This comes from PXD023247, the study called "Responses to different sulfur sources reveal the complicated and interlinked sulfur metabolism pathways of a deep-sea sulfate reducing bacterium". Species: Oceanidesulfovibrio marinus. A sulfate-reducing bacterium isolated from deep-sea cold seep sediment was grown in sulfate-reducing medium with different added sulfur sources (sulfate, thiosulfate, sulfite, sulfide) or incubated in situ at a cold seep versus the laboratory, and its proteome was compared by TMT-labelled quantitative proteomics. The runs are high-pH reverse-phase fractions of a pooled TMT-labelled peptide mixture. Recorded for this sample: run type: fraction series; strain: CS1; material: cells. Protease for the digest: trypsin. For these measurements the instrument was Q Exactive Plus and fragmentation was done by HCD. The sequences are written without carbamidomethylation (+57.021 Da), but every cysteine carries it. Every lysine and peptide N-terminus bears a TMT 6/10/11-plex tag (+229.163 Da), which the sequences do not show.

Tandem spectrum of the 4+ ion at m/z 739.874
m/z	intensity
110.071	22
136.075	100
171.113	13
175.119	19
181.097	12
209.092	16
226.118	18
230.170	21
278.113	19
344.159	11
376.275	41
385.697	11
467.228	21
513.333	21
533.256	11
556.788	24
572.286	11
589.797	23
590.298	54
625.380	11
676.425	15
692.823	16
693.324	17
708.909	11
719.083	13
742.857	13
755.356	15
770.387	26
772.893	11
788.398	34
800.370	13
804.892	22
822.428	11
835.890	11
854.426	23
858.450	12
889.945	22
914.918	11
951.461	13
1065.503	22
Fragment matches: 110.071 (H immonium), 136.075 (Y immonium), 171.113 (AV internal), 175.119 (y1), 230.170 (intact tag), 278.113 (YN internal), 572.286 (b4-H2O), 590.298 (b4), 625.380 (y5), 755.356 (y13++), 770.387 (b6-H2O), 772.893 (y14-CH4SO++), 788.398 (b6), 804.892 (y14++), 822.428 (y15-CH4SO++), 854.426 (y15++), 889.945 (y16++), 951.461 (b7), 1065.503 (b8)
Rank 1: TDGSPTYNLAVVVDDHDM(+15.99)GVTHVLR
Probability correct: 0.90
Modifications: oxidation on M18
Elemental formula: C124[13C]4H203N34[15N]O43S
Calculated monoisotopic mass: 2955.4599 Da
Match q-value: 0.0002
Source protein: Glutamate--tRNA ligase (gltX, A0ABX6NET2)
Position in protein: 178-202
Taxon: Oceanidesulfovibrio marinus